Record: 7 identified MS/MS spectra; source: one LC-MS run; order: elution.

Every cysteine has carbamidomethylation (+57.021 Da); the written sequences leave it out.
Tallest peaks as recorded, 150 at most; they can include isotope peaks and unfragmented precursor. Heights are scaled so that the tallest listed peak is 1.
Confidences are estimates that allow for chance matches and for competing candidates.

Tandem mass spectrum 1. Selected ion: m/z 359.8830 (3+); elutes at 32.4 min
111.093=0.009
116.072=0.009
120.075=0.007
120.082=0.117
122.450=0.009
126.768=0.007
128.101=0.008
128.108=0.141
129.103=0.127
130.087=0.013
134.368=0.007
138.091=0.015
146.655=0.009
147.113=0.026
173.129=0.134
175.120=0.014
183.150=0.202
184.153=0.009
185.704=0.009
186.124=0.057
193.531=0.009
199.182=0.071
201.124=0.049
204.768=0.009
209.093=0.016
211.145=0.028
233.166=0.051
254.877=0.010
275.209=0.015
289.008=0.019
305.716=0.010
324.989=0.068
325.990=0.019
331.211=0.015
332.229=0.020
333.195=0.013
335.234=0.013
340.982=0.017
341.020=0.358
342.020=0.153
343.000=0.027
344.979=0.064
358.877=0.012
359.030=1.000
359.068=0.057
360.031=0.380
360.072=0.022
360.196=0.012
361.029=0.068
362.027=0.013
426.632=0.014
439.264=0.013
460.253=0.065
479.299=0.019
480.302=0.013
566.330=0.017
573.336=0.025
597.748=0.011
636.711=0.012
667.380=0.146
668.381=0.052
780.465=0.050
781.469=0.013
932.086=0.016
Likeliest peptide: VTPITSFGKK
Certainty: high
Mods: none | Molecular formula: C50H84N12O14 | Source protein: DCC-interacting protein 13-beta (APPL2, Q8NEU8)
Ion assignments: 120.08 is imm F, 129.10 is y1-H2O, 130.09 is y1-NH3, 147.11 is y1, 173.13 is a2, 201.12 is b2, 275.21 is y2, 332.23 is y3, 333.20 is internal FGK, 439.26 is y8++, 479.30 is y4, 566.33 is y5, 667.38 is y6, 668.38 is y6 isotope, 780.47 is y7, 781.47 is y7 isotope

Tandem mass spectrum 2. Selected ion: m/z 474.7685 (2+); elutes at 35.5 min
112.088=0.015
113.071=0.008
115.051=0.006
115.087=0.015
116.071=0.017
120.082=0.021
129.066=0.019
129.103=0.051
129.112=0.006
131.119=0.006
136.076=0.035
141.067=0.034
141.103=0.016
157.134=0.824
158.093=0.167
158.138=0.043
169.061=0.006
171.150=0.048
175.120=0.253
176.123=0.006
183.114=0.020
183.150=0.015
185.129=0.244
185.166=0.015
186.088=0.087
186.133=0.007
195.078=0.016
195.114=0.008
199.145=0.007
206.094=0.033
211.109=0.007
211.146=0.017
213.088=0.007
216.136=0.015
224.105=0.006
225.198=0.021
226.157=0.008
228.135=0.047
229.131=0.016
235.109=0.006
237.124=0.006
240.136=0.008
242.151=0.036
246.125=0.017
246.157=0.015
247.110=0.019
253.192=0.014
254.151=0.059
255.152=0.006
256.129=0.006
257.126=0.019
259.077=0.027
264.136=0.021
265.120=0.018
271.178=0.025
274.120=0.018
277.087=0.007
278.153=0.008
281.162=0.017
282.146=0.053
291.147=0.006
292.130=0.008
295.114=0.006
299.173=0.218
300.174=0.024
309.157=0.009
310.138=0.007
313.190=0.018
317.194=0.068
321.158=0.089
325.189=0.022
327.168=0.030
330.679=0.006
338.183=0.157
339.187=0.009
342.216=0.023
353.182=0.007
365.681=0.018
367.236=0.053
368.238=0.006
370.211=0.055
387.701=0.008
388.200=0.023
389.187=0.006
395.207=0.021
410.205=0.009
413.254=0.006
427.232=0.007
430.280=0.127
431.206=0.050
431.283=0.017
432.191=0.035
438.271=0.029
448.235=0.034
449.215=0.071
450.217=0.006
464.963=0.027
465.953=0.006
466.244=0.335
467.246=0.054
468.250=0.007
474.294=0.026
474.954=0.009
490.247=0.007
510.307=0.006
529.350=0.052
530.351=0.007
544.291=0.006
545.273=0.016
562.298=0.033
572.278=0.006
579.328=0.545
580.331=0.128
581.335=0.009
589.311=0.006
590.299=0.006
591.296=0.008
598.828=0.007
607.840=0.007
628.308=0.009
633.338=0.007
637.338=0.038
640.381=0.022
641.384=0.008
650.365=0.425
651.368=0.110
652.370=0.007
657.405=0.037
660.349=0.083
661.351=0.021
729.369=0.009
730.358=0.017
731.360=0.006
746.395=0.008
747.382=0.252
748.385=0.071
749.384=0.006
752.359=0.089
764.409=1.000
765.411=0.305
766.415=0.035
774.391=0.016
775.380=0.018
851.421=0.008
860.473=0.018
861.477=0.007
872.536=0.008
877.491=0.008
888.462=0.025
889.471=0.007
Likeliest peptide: ALNALQYR
Certainty: high
Mods: none | Molecular formula: C42H69N13O12 | Source protein: DCC-interacting protein 13-beta (APPL2, Q8NEU8)
Ion assignments: 112.09 is imm R-NH3, 136.08 is imm Y, 157.13 is a2, 158.09 is y1-NH3, 158.14 is a2 isotope, 175.12 is y1, 176.12 is y1 isotope, 185.13 is b2, 186.09 is internal NA, 186.13 is b2 isotope, 228.14 is internal LN, 242.15 is internal LQ, 264.14 is internal QY-CO, 271.18 is a3, 281.16 is b3-H2O, 282.15 is b3-NH3, 292.13 is internal QY, 299.17 is b3, 300.17 is b3 isotope, 313.19 is internal ALQ, 321.16 is y2-NH3, 338.18 is y2, 339.19 is y2 isotope, 342.22 is a4, 353.18 is b4-NH3, 370.21 is b4, 427.23 is internal NALQ, 448.24 is y3-H2O, 449.22 is y3-NH3, 450.22 is y3-NH3 isotope, 466.24 is y3, 467.25 is y3 isotope, 468.25 is y3 2nd isotope, 562.30 is y4-NH3, 579.33 is y4, 580.33 is y4 isotope, 581.34 is y4 2nd isotope, 633.34 is y5-NH3, 650.37 is y5, 651.37 is y5 isotope, 652.37 is y5 2nd isotope, 747.38 is y6-NH3, 748.39 is y6-NH3 isotope, 749.38 is y6-NH3 2nd isotope, 764.41 is y6, 765.41 is y6 isotope, 766.42 is y6 2nd isotope, 860.47 is y7-NH3, 861.48 is y7-NH3 isotope, 877.49 is y7

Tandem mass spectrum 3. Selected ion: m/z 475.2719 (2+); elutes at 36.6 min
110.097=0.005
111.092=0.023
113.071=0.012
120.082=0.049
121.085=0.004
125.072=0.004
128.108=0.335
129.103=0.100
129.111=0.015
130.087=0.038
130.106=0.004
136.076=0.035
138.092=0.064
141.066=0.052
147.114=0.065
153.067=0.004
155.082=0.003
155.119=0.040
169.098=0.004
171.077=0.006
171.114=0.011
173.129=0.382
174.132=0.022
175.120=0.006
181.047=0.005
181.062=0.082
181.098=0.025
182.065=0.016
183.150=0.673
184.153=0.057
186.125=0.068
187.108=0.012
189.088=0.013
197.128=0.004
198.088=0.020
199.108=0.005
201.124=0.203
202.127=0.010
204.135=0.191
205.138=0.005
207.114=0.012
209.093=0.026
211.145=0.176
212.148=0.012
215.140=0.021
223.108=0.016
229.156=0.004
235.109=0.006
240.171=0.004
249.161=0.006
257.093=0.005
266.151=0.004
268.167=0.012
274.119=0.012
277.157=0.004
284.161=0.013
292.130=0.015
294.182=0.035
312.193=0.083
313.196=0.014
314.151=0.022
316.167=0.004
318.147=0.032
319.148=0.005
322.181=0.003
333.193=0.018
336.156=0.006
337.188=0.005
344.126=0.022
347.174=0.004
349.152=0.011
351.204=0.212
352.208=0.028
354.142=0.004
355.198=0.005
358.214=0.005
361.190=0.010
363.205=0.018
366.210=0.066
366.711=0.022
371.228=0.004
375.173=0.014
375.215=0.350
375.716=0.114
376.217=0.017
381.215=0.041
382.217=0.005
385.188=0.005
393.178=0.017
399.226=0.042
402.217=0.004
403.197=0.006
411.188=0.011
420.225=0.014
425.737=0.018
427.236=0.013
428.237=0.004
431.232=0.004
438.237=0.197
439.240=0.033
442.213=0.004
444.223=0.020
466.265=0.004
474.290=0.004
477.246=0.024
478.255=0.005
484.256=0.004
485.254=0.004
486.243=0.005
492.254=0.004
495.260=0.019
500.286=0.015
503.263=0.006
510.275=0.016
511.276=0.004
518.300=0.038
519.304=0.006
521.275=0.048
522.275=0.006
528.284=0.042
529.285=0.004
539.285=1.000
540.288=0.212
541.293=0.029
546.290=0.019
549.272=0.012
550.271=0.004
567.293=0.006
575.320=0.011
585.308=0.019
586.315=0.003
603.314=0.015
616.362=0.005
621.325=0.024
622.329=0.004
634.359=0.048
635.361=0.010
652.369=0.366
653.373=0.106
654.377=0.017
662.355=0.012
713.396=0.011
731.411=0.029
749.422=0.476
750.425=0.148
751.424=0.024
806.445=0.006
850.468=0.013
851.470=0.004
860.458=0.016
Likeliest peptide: VTPITSFGK
Certainty: high
Mods: none | Molecular formula: C44H72N10O13 | Source protein: DCC-interacting protein 13-beta (APPL2, Q8NEU8)
Ion assignments: 120.08 is imm F, 121.09 is imm F isotope, 129.10 is y1-H2O, 130.09 is y1-NH3, 130.11 is y1-H2O isotope, 147.11 is y1, 171.08 is internal TS-H2O, 171.11 is internal TP-CO, 173.13 is a2, 174.13 is a2 isotope, 181.10 is internal TP-H2O, 183.15 is internal PI-CO, 184.15 is internal PI-CO isotope, 186.13 is y2-H2O, 187.11 is y2-NH3, 189.09 is internal TS, 197.13 is internal IT-H2O, 199.11 is internal TP, 201.12 is b2, 202.13 is b2 isotope, 204.14 is y2, 205.14 is y2 isotope, 207.11 is internal SF-CO, 211.15 is internal PI, 212.15 is internal PI isotope, 215.14 is internal IT, 235.11 is internal SF, 274.12 is internal SFG-H2O, 292.13 is internal SFG, 294.18 is internal TPI-H2O, 312.19 is internal TPI, 313.20 is internal TPI isotope, 318.15 is internal TSF-H2O, 319.15 is internal TSF-H2O isotope, 333.19 is y3-H2O, 336.16 is internal TSF, 351.20 is y3, 352.21 is y3 isotope, 366.21 is y7-H2O++, 366.71 is y7-H2O++ isotope, 375.22 is y7++, 375.72 is y7++ isotope, 376.22 is y7++ 2nd isotope, 393.18 is internal TSFG, 399.23 is internal PITS, 420.23 is y4-H2O, 425.74 is y8++, 438.24 is y4, 439.24 is y4 isotope, 466.27 is p-H2O++, 521.28 is y5-H2O, 522.28 is y5-H2O isotope, 539.29 is y5, 540.29 is y5 isotope, 541.29 is y5 2nd isotope, 603.31 is internal PITSFG, 634.36 is y6-H2O, 635.36 is y6-H2O isotope, 652.37 is y6, 653.37 is y6 isotope, 654.38 is y6 2nd isotope, 731.41 is y7-H2O, 749.42 is y7, 750.43 is y7 isotope, 751.42 is y7 2nd isotope, 850.47 is y8, 851.47 is y8 isotope

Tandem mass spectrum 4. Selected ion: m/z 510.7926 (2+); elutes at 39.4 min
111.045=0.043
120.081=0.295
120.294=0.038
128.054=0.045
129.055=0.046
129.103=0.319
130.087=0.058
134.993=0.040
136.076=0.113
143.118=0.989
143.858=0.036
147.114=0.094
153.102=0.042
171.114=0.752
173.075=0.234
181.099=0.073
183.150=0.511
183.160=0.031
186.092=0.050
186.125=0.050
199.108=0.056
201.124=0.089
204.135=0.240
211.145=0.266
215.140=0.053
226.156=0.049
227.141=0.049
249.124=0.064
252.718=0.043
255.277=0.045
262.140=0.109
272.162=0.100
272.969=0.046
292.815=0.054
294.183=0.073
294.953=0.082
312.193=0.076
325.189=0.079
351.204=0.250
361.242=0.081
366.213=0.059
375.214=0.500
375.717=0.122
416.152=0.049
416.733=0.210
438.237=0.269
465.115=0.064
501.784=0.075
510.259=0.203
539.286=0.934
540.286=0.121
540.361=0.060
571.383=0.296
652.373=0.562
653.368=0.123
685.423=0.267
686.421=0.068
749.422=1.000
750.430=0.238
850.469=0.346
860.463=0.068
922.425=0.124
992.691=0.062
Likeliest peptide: AVTPITSFGK
Certainty: high
Mods: none | Molecular formula: C47H77N11O14 | Source protein: DCC-interacting protein 13-beta (APPL2, Q8NEU8)
Ion assignments: 120.08 is imm F, 129.10 is y1-H2O, 130.09 is y1-NH3, 143.12 is a2, 147.11 is y1, 153.10 is b2-H2O, 171.11 is b2, 181.10 is internal TP-H2O, 183.15 is internal PI-CO, 186.13 is y2-H2O, 199.11 is internal TP, 201.12 is internal VT, 204.14 is y2, 211.15 is internal PI, 215.14 is internal IT, 272.16 is b3, 294.18 is internal TPI-H2O, 312.19 is internal TPI, 351.20 is y3, 366.21 is y7-H2O++, 375.21 is y7++, 375.72 is y7++ isotope, 416.73 is y8-H2O++, 438.24 is y4, 501.78 is p-H2O++, 539.29 is y5, 540.29 is y5 isotope, 652.37 is y6, 749.42 is y7, 750.43 is y7 isotope, 850.47 is y8

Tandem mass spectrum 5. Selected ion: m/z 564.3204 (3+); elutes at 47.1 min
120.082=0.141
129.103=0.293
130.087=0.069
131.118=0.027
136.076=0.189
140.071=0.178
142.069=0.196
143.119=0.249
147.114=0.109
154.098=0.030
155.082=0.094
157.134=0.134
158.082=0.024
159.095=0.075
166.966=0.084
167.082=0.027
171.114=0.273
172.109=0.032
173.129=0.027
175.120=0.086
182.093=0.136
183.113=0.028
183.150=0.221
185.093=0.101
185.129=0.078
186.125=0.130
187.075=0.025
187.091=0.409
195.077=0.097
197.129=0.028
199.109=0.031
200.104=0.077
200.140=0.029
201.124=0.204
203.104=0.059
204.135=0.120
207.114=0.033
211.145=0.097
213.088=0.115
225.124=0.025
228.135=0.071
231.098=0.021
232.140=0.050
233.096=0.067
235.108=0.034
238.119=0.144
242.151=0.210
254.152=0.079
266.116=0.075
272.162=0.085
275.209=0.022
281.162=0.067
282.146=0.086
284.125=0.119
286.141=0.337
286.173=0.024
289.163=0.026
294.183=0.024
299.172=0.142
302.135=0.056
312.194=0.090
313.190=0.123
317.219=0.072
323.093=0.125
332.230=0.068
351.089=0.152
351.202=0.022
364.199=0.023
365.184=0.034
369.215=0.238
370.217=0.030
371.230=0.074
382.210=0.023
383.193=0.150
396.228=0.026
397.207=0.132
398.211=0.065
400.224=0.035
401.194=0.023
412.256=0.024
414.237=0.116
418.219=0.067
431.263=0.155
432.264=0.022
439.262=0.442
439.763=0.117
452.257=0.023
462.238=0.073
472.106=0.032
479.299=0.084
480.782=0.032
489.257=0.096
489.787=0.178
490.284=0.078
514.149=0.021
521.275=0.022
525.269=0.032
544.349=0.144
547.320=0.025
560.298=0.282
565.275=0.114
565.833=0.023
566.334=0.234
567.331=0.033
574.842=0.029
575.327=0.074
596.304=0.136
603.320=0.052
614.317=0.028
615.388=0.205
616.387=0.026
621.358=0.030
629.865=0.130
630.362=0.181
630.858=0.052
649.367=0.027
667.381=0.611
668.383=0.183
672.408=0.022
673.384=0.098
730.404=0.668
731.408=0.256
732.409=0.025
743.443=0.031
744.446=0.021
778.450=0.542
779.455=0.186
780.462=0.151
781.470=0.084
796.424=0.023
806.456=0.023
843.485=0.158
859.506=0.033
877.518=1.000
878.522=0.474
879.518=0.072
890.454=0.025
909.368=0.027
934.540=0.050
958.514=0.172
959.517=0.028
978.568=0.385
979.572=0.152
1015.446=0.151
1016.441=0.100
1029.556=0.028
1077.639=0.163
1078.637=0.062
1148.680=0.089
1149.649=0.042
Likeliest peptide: Q(deam)TALQAVTPITSFGKK
Certainty: fairly high
Mods: deamidation on Q1 | Molecular formula: C76H127N19O24 | Source protein: DCC-interacting protein 13-beta (APPL2, Q8NEU8)
Ion assignments: 120.08 is imm F, 129.10 is y1-H2O, 130.09 is y1-NH3, 147.11 is y1, 203.10 is a2, 213.09 is b2-H2O, 231.10 is b2, 254.15 is internal AVT-H2O, 272.16 is internal AVT, 275.21 is y2, 284.13 is b3-H2O, 294.18 is internal TPI-H2O, 299.17 is internal QAV, 302.14 is b3, 312.19 is internal TPI, 313.19 is internal ALQ, 332.23 is y3, 369.22 is internal AVTP, 370.22 is internal AVTP isotope, 397.21 is b4-H2O, 398.21 is b4-H2O isotope, 400.22 is internal QAVT, 412.26 is internal LQAV, 414.24 is internal TALQ, 439.26 is y8++, 439.76 is y8++ isotope, 479.30 is y4, 480.78 is y9-H2O++, 489.79 is y9++, 525.27 is b5-H2O, 566.33 is y5, 574.84 is y11++, 596.30 is b6-H2O, 603.32 is internal PITSFG, 614.32 is b6, 629.87 is y12-H2O++, 630.36 is y12-NH3++, 630.86 is y12-NH3++ isotope, 649.37 is y6-H2O, 667.38 is y6, 668.38 is y6 isotope, 796.42 is b8-H2O, 859.51 is y8-H2O, 877.52 is y8, 878.52 is y8 isotope, 879.52 is y8 2nd isotope, 978.57 is y9, 979.57 is y9 isotope, 1077.64 is y10, 1078.64 is y10 isotope, 1148.68 is y11

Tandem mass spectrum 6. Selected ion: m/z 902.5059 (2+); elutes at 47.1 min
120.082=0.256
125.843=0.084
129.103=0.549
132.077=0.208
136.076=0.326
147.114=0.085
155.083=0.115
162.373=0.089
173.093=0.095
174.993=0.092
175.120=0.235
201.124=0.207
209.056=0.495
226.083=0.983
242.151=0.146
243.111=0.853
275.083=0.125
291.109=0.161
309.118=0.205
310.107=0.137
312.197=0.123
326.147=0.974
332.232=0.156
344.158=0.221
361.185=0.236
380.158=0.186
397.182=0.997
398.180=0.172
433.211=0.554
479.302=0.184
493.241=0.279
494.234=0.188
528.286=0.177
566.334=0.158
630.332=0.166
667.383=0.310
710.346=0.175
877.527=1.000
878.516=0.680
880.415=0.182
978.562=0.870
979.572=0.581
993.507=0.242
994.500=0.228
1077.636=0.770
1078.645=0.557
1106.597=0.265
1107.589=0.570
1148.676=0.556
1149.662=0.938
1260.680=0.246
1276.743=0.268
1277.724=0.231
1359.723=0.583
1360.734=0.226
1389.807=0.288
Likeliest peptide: NQTALQAVTPITSFGKK
Certainty: high
Mods: none | Molecular formula: C80H134N22O25 | Source protein: DCC-interacting protein 13-beta (APPL2, Q8NEU8)
Ion assignments: 120.08 is imm F, 129.10 is y1-H2O, 147.11 is y1, 155.08 is internal TA-H2O, 173.09 is internal TA, 201.12 is internal VT, 226.08 is b2-NH3, 242.15 is internal LQ, 243.11 is b2, 312.20 is internal TPI, 326.15 is b3-H2O, 332.23 is y3, 344.16 is b3, 397.18 is b4-H2O, 479.30 is y4, 528.29 is b5, 566.33 is y5, 667.38 is y6, 710.35 is b7-NH3, 877.53 is y8, 978.56 is y9, 979.57 is y9 isotope, 1077.64 is y10, 1078.65 is y10 isotope, 1148.68 is y11, 1276.74 is y12, 1389.81 is y13

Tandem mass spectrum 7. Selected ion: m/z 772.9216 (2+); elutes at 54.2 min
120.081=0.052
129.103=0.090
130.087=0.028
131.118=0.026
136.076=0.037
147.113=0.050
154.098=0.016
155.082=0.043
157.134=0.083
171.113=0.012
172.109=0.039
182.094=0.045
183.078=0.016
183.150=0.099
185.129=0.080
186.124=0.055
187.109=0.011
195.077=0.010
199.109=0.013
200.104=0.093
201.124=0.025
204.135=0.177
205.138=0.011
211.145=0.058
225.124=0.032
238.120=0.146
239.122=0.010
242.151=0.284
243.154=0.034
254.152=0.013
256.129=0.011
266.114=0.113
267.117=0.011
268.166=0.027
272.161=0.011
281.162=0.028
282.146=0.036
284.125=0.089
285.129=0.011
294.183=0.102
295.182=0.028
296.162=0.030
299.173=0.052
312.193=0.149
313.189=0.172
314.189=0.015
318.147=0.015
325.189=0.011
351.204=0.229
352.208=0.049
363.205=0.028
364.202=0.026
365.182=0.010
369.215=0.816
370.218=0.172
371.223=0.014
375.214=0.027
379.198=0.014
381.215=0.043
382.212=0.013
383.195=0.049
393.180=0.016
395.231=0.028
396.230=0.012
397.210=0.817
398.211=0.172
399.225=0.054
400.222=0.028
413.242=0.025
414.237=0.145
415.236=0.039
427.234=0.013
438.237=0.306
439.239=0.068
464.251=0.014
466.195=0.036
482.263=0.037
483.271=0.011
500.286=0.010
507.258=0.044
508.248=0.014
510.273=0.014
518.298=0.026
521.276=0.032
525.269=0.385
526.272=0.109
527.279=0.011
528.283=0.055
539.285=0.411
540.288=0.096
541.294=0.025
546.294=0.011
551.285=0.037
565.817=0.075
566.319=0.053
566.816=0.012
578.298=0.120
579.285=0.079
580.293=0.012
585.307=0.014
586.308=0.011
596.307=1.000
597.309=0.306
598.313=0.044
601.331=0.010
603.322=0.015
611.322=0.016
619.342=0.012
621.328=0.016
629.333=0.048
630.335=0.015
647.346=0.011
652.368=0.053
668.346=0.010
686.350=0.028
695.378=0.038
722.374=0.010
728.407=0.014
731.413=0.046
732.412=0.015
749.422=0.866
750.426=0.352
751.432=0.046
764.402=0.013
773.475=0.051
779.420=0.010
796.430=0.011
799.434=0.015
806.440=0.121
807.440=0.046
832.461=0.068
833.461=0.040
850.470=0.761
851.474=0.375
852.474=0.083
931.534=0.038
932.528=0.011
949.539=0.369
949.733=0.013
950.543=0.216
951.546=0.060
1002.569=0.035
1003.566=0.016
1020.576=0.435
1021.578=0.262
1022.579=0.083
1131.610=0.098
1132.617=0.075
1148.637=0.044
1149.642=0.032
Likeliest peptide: (pyro)-QTALQAVTPITSFGK
Certainty: high
Mods: cyclisation to pyroglutamate on the N-terminus | Molecular formula: C70H113N17O22 | Source protein: DCC-interacting protein 13-beta (APPL2, Q8NEU8)
Ion assignments: 120.08 is imm F, 129.10 is y1-H2O, 130.09 is y1-NH3, 147.11 is y1, 157.13 is internal AL-CO, 171.11 is internal AV, 172.11 is internal QA-CO, 183.15 is internal PI-CO, 185.13 is internal AL, 186.12 is y2-H2O, 187.11 is y2-NH3, 195.08 is b2-H2O, 199.11 is internal TP, 200.10 is internal QA, 201.12 is internal VT, 204.14 is y2, 205.14 is y2 isotope, 211.15 is internal PI, 242.15 is internal LQ, 243.15 is internal LQ isotope, 254.15 is internal AVT-H2O, 256.13 is a3, 266.11 is b3-H2O, 267.12 is b3-H2O isotope, 272.16 is internal AVT, 284.13 is b3, 285.13 is b3 isotope, 294.18 is internal TPI-H2O, 299.17 is internal QAV, 312.19 is internal TPI, 313.19 is internal ALQ, 314.19 is internal ALQ isotope, 351.20 is y3, 352.21 is y3 isotope, 369.22 is a4, 370.22 is a4 isotope, 371.22 is a4 2nd isotope, 375.21 is y7++, 379.20 is b4-H2O, 393.18 is internal TSFG, 397.21 is b4, 398.21 is b4 isotope, 399.23 is internal PITS, 400.22 is internal QAVT, 413.24 is internal TPIT, 414.24 is internal TALQ, 438.24 is y4, 439.24 is y4 isotope, 507.26 is b5-H2O, 521.28 is y5-H2O, 525.27 is b5, 526.27 is b5 isotope, 527.28 is b5 2nd isotope, 539.29 is y5, 540.29 is y5 isotope, 541.29 is y5 2nd isotope, 546.29 is internal PITSF, 565.82 is y11-H2O++, 566.32 is y11-H2O++ isotope, 566.82 is y11-H2O++ 2nd isotope, 578.30 is b6-H2O, 579.29 is b6-NH3, 580.29 is b6-NH3 isotope, 596.31 is b6, 597.31 is b6 isotope, 598.31 is b6 2nd isotope, 652.37 is y6, 695.38 is b7, 731.41 is y7-H2O, 732.41 is y7-H2O isotope, 749.42 is y7, 750.43 is y7 isotope, 751.43 is y7 2nd isotope, 764.40 is p-NH3++, 796.43 is b8, 832.46 is y8-H2O, 833.46 is y8-H2O isotope, 850.47 is y8, 851.47 is y8 isotope, 852.47 is y8 2nd isotope, 931.53 is y9-H2O, 949.54 is y9, 950.54 is y9 isotope, 951.55 is y9 2nd isotope, 1002.57 is y10-H2O, 1003.57 is y10-H2O isotope, 1020.58 is y10, 1021.58 is y10 isotope, 1022.58 is y10 2nd isotope, 1131.61 is y11-NH3, 1132.62 is y11-NH3 isotope, 1148.64 is y11, 1149.64 is y11 isotope

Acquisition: The sample originates from Homo sapiens. Ions fragmented via HCD.